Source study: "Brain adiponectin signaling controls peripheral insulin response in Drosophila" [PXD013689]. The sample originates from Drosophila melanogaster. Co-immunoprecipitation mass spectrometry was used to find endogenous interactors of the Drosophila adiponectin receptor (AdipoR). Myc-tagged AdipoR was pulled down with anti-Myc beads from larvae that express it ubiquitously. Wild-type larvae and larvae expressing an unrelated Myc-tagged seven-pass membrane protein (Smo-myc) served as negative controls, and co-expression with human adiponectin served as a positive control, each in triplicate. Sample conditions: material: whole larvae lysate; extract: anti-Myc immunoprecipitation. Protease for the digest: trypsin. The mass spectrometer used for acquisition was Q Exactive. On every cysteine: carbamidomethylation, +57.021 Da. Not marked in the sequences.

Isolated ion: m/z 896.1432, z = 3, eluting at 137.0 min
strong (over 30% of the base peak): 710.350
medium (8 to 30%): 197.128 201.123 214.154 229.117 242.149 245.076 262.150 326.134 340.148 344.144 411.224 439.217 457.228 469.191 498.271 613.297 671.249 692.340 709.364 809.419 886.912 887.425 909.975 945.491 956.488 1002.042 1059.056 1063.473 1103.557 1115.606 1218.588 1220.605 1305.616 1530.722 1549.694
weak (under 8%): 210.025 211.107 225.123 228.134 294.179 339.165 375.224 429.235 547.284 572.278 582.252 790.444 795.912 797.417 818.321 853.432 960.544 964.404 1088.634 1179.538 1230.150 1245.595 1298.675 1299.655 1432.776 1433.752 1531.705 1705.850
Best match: EVDLINIALDSAGTADKGLGSASLVEK
Estimated confidence: almost certain, 99%
Close rivals: n/a
Modified residues: none
Molecular formula: C115H196N30O43
Theoretical neutral mass: 2685.4073 Da
Protein's organism: Drosophila melanogaster
Order not shown by the fragments: E1-V2, S11-A12, G13-D16, G18-L19, G20-L24, V25-K27
Peak annotations: 201.123 = a2; 211.107 = b2-18; 228.134 = int(GLG); 229.117 = b2; 326.134 = b3-18; 344.144 = b3; 375.224 = y3; 429.235 = a4; 439.217 = b4-18; 457.228 = b4; 790.444 = y8; 795.912 = y17^2; 853.432 = y18^2; 909.975 = y19^2; 945.491 = y20^2; 960.544 = y10; 1002.042 = y21^2; 1059.056 = y22^2; 1088.634 = y11; 1115.606 = y23^2; 1432.776 = y15; 1705.850 = y18